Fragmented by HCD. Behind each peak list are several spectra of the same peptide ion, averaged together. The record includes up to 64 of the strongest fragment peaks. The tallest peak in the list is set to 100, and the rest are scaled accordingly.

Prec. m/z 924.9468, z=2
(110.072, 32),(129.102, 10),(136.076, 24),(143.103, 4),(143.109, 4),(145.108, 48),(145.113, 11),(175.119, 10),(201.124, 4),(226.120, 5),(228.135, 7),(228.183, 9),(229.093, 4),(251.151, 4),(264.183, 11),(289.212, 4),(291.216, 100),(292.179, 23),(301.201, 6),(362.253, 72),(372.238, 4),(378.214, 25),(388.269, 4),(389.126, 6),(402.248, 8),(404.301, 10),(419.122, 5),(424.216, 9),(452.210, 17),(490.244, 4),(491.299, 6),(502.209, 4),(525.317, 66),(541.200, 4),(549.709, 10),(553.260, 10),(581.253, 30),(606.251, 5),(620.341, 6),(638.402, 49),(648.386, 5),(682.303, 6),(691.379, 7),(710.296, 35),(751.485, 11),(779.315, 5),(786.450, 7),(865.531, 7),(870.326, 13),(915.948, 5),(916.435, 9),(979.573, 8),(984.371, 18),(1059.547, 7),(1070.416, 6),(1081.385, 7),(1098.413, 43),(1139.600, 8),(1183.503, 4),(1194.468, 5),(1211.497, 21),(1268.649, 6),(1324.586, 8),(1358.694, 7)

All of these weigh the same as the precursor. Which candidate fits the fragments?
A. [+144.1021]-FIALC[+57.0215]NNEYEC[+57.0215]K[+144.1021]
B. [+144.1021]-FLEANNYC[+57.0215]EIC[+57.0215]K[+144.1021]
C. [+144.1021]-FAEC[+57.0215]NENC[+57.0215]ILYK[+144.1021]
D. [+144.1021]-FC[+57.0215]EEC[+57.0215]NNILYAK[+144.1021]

Candidate D.

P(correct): 99%
Ion assignments:
136.076	imm Y
145.108	intact tag
228.135	NI internal
229.093	NN internal
264.183	a1
291.216	y1
292.179	b1
362.253	y2
389.126	C[+57.0215]NN internal
419.122	C[+57.0215]EE internal
424.216	a2
452.210	b2
502.209	C[+57.0215]NNI internal
525.317	y3
553.260	a3
581.253	b3
638.402	y4
682.303	a4
710.296	b4
751.485	y5
865.531	y6
870.326	b5
915.948	prec-H2O(2+)
916.435	prec-NH3(2+)
979.573	y7
984.371	b6
1070.416	a7
1081.385	b7-NH3
1098.413	b7
1139.600	y8
1183.503	a8
1194.468	b8-NH3
1211.497	b8
1268.649	y9
1324.586	b9